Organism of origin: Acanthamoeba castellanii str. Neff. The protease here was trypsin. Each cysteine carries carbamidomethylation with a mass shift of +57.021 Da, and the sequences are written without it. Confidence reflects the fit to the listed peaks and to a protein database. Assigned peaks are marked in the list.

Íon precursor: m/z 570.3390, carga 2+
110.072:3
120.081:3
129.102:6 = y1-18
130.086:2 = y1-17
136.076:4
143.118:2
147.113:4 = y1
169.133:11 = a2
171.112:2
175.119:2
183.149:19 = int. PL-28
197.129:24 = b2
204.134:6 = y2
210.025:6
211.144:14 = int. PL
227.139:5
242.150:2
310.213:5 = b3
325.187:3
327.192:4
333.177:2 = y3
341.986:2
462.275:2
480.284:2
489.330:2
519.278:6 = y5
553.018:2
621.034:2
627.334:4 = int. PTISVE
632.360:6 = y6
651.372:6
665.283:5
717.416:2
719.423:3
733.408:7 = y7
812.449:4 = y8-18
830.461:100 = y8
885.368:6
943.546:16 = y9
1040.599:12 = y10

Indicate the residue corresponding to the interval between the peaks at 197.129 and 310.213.
gap=113.084; residue=leucine or isoleucine (L/I); residue mass=113.084

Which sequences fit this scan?
VPLPTISVEGK - 0.99